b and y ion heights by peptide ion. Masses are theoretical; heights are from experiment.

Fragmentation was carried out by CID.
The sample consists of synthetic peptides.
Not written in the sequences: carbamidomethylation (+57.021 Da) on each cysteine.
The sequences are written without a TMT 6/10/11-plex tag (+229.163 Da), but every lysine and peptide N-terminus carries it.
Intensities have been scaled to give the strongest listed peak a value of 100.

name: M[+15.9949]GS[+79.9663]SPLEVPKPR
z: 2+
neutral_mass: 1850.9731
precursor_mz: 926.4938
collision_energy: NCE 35
MZ: [726.482, 825.551, 738.395, 1251.762, 1164.730, 626.385, 898.394, 1126.505, 1027.437, 1580.816, 954.593, 377.206, 839.438, 709.884, 272.172, 785.310, 790.912, 688.257, 1067.677, 434.227, 629.430, 1475.782, 534.342, 477.800, 582.869, 601.225, 1223.558, 1677.869, 1418.761]
i: [100, 95, 91, 63, 56, 51, 41, 40, 36, 15, 14, 12, 11, 10, 7, 6, 6, 5, 5, 4, 4, 4, 3, 2, 2, 2, 2, 2, 1]
assignment: ["y(4)", "y(5)", "y(11)²⁺", "y(9)", "y(8)", "y(9)²⁺", "b(6)", "b(8)", "b(7)", "b(10)", "y(6)", "b(1)", "b(11)²⁺", "y(10)²⁺", "y(2)", "b(5)", "b(10)²⁺", "b(4)", "y(7)", "b(2)", "y(3)", "y(11)", "y(7)²⁺", "y(6)²⁺", "y(8)²⁺", "b(3)", "b(9)", "b(11)", "y(10)"]

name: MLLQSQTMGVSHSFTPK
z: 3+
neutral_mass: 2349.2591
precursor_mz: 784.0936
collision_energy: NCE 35
MZ: [473.328, 808.477, 771.902, 721.445, 815.418, 474.295, 930.528, 1032.568, 376.276, 1318.706, 574.376, 939.476, 715.437, 1319.698, 888.952, 945.536, 1031.576, 587.379, 802.469, 1219.638, 1405.738, 660.353, 710.876, 818.422, 995.535, 1162.616, 1188.657, 361.211, 882.451, 988.003]
i: [100, 65, 62, 54, 46, 35, 31, 31, 27, 27, 23, 23, 19, 19, 15, 15, 15, 12, 12, 12, 12, 8, 8, 8, 8, 8, 8, 4, 4, 4]
assignment: ["y(2)", "y(5)", "b(12)²⁺", "y(4)", "b(13)²⁺", "b(2)", "b(6)", "y(7)", "y(1)", "b(10)", "y(3)", "b(15)²⁺", "b(4)", "y(10)", "b(14)²⁺", "y(6)", "b(7)", "b(3)", "b(5)", "b(9)", "b(11)", "y(10)²⁺", "y(11)²⁺", "y(13)²⁺", "y(16)²⁺", "b(8)", "y(9)", "b(1)", "y(14)²⁺", "b(16)²⁺"]

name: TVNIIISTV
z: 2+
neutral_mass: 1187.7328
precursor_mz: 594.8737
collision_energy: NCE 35
MZ: [883.581, 770.497, 306.166, 970.613, 219.134, 419.250, 657.413, 532.334]
i: [100, 53, 32, 32, 26, 21, 16, 11]
assignment: ["b(6)", "b(5)", "y(3)", "b(7)", "y(2)", "y(4)", "b(4)", "y(5)"]

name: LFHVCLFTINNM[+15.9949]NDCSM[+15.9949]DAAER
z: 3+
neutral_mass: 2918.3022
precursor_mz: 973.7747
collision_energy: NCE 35
MZ: [795.330, 708.298, 955.361, 1184.431, 868.447, 925.468, 443.744, 500.286, 726.450, 1146.633, 627.382, 680.886, 780.280, 1070.388, 1308.581, 573.820, 886.481, 887.345, 1237.544, 398.169, 446.236, 561.263, 624.344, 737.908, 1062.997, 1273.063, 1559.552, 490.323, 836.822, 794.929, 999.565, 1360.765, 1445.509, 375.199, 723.258, 1017.422, 1097.437, 1215.501, 1247.681, 1331.466, 343.254, 1106.513, 1373.103, 1474.808, 314.194, 666.237, 982.982, 363.729, 304.162, 592.719, 1180.031, 1289.035, 1588.851, 1672.636, 1773.684, 478.184]
i: [100, 83, 83, 83, 74, 70, 65, 61, 61, 61, 57, 52, 48, 48, 48, 43, 43, 43, 43, 39, 39, 39, 39, 39, 39, 39, 39, 35, 35, 30, 30, 30, 30, 26, 26, 26, 26, 26, 26, 26, 22, 22, 22, 22, 17, 17, 17, 13, 9, 9, 9, 9, 9, 9, 9, 4]
assignment: ["y(7)", "y(6)", "y(8)", "y(10)", "b(12)²⁺", "b(13)²⁺", "b(5)²⁺", "b(6)²⁺", "b(4)", "b(7)", "b(3)", "b(9)²⁺", "y(13)²⁺", "y(9)", "b(20)²⁺", "b(7)²⁺", "b(5)", "y(15)²⁺", "b(18)²⁺", "y(7)²⁺", "y(4)", "y(5)", "b(8)²⁺", "b(10)²⁺", "b(15)²⁺", "b(19)²⁺", "y(13)", "b(2)", "y(14)²⁺", "b(11)²⁺", "b(6)", "b(9)", "y(12)", "y(3)", "y(12)²⁺", "y(17)²⁺", "y(18)²⁺", "y(20)²⁺", "b(8)", "y(11)", "b(1)", "b(16)²⁺", "b(21)²⁺", "b(10)", "b(3)²⁺", "y(11)²⁺", "b(14)²⁺", "b(4)²⁺", "y(2)", "y(10)²⁺", "b(17)²⁺", "y(21)²⁺", "b(11)", "y(14)", "y(15)", "y(8)²⁺"]

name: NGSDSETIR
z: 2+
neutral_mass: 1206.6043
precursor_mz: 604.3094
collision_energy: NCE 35
MZ: [819.368, 389.251, 920.416, 488.267, 1033.500, 864.406, 344.213, 401.235, 690.326, 175.119, 288.203, 720.352, 807.384, 518.293]
i: [100, 80, 60, 38, 35, 33, 25, 24, 16, 14, 11, 10, 8, 6]
assignment: ["b(6)", "y(3)", "b(7)", "b(3)", "b(8)", "y(8)", "b(1)", "b(2)", "b(5)", "y(1)", "y(2)", "y(6)", "y(7)", "y(4)"]

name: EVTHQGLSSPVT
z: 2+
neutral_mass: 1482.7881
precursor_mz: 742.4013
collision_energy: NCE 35
MZ: [682.872, 497.780, 441.238, 696.388, 584.812, 994.552, 541.296, 824.446, 1168.616, 316.187, 559.329, 660.356, 1081.584, 403.219, 881.468, 788.415, 458.281, 359.213, 603.335, 925.474, 490.251, 513.764, 1026.521, 1125.590, 1265.669]
i: [100, 45, 32, 25, 24, 24, 22, 17, 17, 15, 8, 8, 8, 6, 6, 5, 4, 3, 3, 3, 2, 2, 1, 1, 1]
assignment: ["b(11)²⁺", "b(7)²⁺", "b(6)²⁺", "b(4)", "b(9)²⁺", "b(7)", "b(8)²⁺", "b(5)", "b(9)", "y(3)", "b(3)", "y(7)", "b(8)", "y(4)", "b(6)", "y(8)", "b(2)", "b(1)", "y(6)", "y(9)", "y(5)", "y(10)²⁺", "y(10)", "y(11)", "b(10)"]

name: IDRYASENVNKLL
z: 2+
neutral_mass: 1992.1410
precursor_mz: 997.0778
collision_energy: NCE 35
MZ: [768.441, 931.530, 874.988, 929.598, 1064.557, 458.281, 716.487, 1379.773, 1391.712, 1145.673, 1535.874, 848.483, 815.555, 1216.710, 602.444, 614.382, 1178.600, 1277.669, 696.359, 825.954, 935.515, 1058.641, 777.446, 1650.901, 343.254, 589.804, 573.340]
i: [100, 98, 70, 31, 23, 14, 14, 13, 12, 10, 9, 8, 7, 7, 6, 6, 6, 6, 5, 5, 5, 4, 3, 3, 2, 2, 1]
assignment: ["y(11)²⁺", "b(12)²⁺", "b(11)²⁺", "y(6)", "b(7)", "b(2)", "y(4)", "y(10)", "b(10)", "y(8)", "y(11)", "b(5)", "y(5)", "y(9)", "y(3)", "b(3)", "b(8)", "b(9)", "b(10)²⁺", "y(12)²⁺", "b(6)", "y(7)", "b(4)", "y(12)", "b(1)", "b(8)²⁺", "y(8)²⁺"]

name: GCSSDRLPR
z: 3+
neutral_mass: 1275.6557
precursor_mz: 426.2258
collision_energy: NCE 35
MZ: [271.182, 446.711, 447.222, 736.313, 272.172, 503.253, 385.256, 551.779, 175.119, 534.254, 621.286, 495.743, 541.357, 287.192, 372.212, 328.696, 193.132]
i: [100, 43, 42, 42, 40, 35, 32, 29, 20, 18, 10, 8, 8, 7, 7, 6, 1]
assignment: ["y(4)²⁺", "b(6)²⁺", "b(2)", "b(5)", "y(2)", "b(7)²⁺", "y(3)", "b(8)²⁺", "y(1)", "b(3)", "b(4)", "y(8)²⁺", "y(4)", "b(1)", "y(6)²⁺", "y(5)²⁺", "y(3)²⁺"]

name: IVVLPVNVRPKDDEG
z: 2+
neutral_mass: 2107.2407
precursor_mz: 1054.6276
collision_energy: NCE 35
MZ: [952.590, 1454.780, 895.077, 541.391, 654.475, 442.323, 1567.864, 343.254, 889.446, 1766.001, 1666.932, 1017.112, 883.504, 1219.809, 1045.548, 727.894, 1258.659, 784.436, 837.563, 850.596, 833.970, 964.639, 1144.616, 610.408, 751.528, 1063.708, 1357.727, 679.367]
i: [100, 67, 51, 42, 39, 29, 18, 15, 13, 13, 12, 10, 8, 8, 6, 5, 5, 4, 4, 4, 3, 3, 3, 2, 2, 2, 2, 1]
assignment: ["b(13)²⁺", "y(11)", "b(12)²⁺", "b(3)", "b(4)", "b(2)", "y(12)", "b(1)", "y(6)", "y(14)", "y(13)", "b(14)²⁺", "y(14)²⁺", "b(9)", "y(7)", "y(11)²⁺", "y(9)", "y(12)²⁺", "b(11)²⁺", "b(6)", "y(13)²⁺", "b(7)", "y(8)", "b(9)²⁺", "b(5)", "b(8)", "y(10)", "y(10)²⁺"]

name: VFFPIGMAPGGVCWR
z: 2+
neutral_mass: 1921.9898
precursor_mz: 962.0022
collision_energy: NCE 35
MZ: [1300.629, 623.375, 476.307, 831.393, 1092.611, 1090.492, 1594.766, 329.239, 1447.697, 833.512, 902.430, 1021.574, 890.534, 1033.471, 1203.576, 720.428, 1303.707, 521.229, 734.340, 677.319, 1402.775, 620.297, 650.818, 724.352, 797.887, 1189.664, 1562.806, 1748.885, 361.198, 602.292]
i: [100, 56, 51, 39, 30, 28, 25, 24, 22, 19, 19, 18, 13, 10, 8, 7, 6, 4, 4, 3, 3, 2, 2, 2, 2, 2, 2, 2, 1, 1]
assignment: ["y(12)", "b(3)", "b(2)", "y(7)", "b(8)", "y(10)", "y(14)", "b(1)", "y(13)", "b(5)", "y(8)", "b(7)", "b(6)", "y(9)", "y(11)", "b(4)", "b(11)", "y(3)", "y(6)", "y(5)", "b(12)", "y(4)", "y(12)²⁺", "y(13)²⁺", "y(14)²⁺", "b(9)", "b(13)", "b(14)", "y(2)", "y(11)²⁺"]

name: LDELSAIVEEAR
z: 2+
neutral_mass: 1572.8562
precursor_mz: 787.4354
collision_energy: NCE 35
MZ: [458.281, 971.561, 1116.589, 587.324, 858.477, 700.408, 716.394, 987.547, 1231.616, 1328.715, 1070.630, 1199.672, 343.254, 874.463, 246.156, 375.199, 558.798, 603.310, 1399.752, 358.701, 504.241, 616.312]
i: [100, 74, 74, 58, 47, 42, 42, 42, 37, 37, 32, 32, 26, 26, 21, 16, 16, 11, 11, 5, 5, 5]
assignment: ["b(2)", "b(7)", "y(10)", "b(3)", "b(6)", "b(4)", "y(6)", "y(9)", "y(11)", "b(10)", "b(8)", "b(9)", "b(1)", "y(8)", "y(2)", "y(3)", "y(10)²⁺", "y(5)", "b(11)", "y(6)²⁺", "y(4)", "y(11)²⁺"]

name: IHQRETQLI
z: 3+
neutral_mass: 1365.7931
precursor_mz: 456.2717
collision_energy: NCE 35
MZ: [561.815, 618.357, 245.186, 132.102, 497.785, 382.740, 444.251, 480.313]
i: [100, 41, 5, 2, 2, 1, 1, 1]
assignment: ["b(7)²⁺", "b(8)²⁺", "y(2)", "y(1)", "b(6)²⁺", "b(4)²⁺", "y(7)²⁺", "b(2)"]

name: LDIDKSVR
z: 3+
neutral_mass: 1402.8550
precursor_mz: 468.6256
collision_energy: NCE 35
MZ: [359.742, 458.281, 615.379, 686.392, 473.798, 361.219, 175.119, 522.329, 565.845, 531.311, 343.254, 571.365, 417.256]
i: [100, 35, 32, 27, 21, 12, 11, 10, 10, 3, 2, 2, 1]
assignment: ["y(4)²⁺", "b(2)", "b(7)²⁺", "b(4)", "y(6)²⁺", "y(3)", "y(1)", "b(5)²⁺", "b(6)²⁺", "y(7)²⁺", "b(1)", "b(3)", "y(5)²⁺"]